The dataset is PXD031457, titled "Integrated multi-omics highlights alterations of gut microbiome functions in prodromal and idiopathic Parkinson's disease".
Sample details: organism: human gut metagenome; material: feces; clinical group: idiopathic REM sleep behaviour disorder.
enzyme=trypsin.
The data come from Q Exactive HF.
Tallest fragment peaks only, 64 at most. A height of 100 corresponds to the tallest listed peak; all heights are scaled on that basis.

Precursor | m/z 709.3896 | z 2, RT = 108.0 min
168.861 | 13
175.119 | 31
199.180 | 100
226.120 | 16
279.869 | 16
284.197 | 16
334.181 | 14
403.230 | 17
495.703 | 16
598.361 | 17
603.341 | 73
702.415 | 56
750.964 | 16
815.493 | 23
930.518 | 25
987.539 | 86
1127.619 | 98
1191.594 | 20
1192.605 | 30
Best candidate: ILGM[Oxidation]GDIVSLVER
Probability correct: 99%
Formula: C61H108N16O20S
Error: -0.0 ppm
Matched intensity: 65%
Backbone bonds with an ion: 9 of 12
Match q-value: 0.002
Residues the ladder does not order: S9-L10, V11-E12
Identified fragments: 175.119 = y1; 403.230 = y3; 603.341 = y5; 702.415 = y6; 815.493 = y7; 930.518 = y8; 987.539 = y9; 1191.594 = y11; 284.197 = b3; 199.180 = a2